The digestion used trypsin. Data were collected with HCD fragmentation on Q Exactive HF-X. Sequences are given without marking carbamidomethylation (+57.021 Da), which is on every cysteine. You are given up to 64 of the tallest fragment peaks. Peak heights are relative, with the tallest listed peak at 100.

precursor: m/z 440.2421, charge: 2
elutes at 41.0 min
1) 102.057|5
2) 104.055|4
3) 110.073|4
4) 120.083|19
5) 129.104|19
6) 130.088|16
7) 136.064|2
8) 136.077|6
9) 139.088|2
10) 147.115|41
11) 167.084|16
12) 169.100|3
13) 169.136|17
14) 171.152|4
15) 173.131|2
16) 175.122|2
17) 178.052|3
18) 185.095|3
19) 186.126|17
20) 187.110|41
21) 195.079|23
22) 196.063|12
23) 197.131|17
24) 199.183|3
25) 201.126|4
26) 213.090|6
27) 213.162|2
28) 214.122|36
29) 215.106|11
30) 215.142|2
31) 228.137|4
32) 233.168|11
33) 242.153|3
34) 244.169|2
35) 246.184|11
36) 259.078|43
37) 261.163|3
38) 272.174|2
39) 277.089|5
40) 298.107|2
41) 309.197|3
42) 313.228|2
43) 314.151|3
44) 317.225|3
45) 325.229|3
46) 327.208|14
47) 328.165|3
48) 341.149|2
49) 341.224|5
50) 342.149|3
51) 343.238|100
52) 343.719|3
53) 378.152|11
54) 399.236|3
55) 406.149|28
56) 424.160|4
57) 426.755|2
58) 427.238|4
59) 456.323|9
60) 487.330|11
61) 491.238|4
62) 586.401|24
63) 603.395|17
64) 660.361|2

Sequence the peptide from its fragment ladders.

The neutral mass of the precursor (m/z 440.2421, 2+) is 878.470 Da.

We read the y series from the C-terminus, starting from water plus a proton (19.018):
y1 147.115: +128.097 = K
y2 246.184: +99.069 = V
y3 343.238: +97.054 = P
y4 456.323: +113.085 = L/I
y5 603.395: +147.072 = F
Subtract the last y ion from the whole peptide (MH+): 276.08 = perhaps E + M(+15.99) (order unknown)

Series: b; read from: N-terminus; start: a proton (1.007):
b2 277.089: +276.082 = perhaps E + M(+15.99) (order unknown)
b3 424.160: +147.071 = F

So far the sequence reads [276.082]FLPVK, with masses in place of the unread parts. L is written for L/I.

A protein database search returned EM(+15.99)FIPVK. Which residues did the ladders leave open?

276.082 = EM(+15.99) (calculated 276.078)
Its calculated mass is 878.457 Da, and the precursor gives 878.470.

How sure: 99%
Identified fragments: 102.057 is a1, 104.055 is immonium M, 120.083 is immonium F, 129.104 is y1-H2O, 130.088 is y1-NH3, 147.115 is y1, 169.136 is int(PV-CO), 197.131 is int(PV), 213.090 is b2-CH4SO, 233.168 is int(FI-CO), 246.184 is y2, 259.078 is b2-H2O, 261.163 is int(FI), 277.089 is b2, 325.229 is y3-H2O, 343.238 is y3, 406.149 is b3-H2O, 424.160 is b3, 456.323 is y4, 603.395 is y5